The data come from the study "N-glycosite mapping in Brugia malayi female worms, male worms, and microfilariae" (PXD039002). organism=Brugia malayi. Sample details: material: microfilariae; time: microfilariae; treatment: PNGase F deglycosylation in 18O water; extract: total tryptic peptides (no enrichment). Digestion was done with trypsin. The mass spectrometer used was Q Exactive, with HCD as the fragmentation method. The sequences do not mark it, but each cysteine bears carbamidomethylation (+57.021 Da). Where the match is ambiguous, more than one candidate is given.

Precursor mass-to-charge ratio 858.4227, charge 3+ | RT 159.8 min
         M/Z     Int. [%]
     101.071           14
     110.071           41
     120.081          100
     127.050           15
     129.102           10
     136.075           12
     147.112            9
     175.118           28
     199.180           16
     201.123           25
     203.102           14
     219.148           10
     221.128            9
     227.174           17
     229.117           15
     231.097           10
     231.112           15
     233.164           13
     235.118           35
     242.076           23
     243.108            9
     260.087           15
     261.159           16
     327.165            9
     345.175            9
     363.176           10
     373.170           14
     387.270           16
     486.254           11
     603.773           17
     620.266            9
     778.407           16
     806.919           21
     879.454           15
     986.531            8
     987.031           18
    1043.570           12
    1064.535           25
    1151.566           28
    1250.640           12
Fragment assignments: [(120.081, "imm. F"), (1151.566, "y10"), (175.118, "y1"), (1064.535, "y9"), (387.270, "y3"), (778.407, "y6"), (879.454, "y7"), (101.071, "imm. Q"), (203.102, "a2"), (1250.640, "y11"), (231.097, "b2"), (620.266, "b5")]
Assignment: TEQNFGDLFTAVVSGQTFEDLVR
Conf.: very likely, 90%
Modified residues: none | Elemental formula: C114H173N29O39 | Mass error: +0.7 ppm | Intensity explained: 40% | From protein: BMA-DLG-1 (Bma-dlg-1, A0A0I9N4K6) | Protein positions: 865-887 | Protein's organism: Brugia malayi | Observed mass: 2572.246 Da